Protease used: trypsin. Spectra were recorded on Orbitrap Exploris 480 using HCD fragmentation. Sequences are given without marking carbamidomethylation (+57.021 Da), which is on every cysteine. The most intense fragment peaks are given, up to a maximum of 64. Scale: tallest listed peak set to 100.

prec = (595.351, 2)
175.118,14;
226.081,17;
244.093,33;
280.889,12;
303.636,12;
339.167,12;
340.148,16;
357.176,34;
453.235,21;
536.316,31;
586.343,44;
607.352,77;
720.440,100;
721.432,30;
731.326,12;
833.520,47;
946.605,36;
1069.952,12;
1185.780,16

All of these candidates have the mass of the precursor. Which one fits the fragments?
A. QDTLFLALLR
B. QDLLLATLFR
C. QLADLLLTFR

Option B, QDLLLATLFR.

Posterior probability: 99%
Ion assignments: 175.118 (y1), 226.081 (b2-H2O), 244.093 (b2), 339.167 (b3-H2O), 340.148 (b3-NH3), 357.176 (b3), 453.235 (b4-NH3), 536.316 (y4), 586.343 (p-H2O²⁺), 607.352 (y5), 720.440 (y6), 833.520 (y7), 946.605 (y8)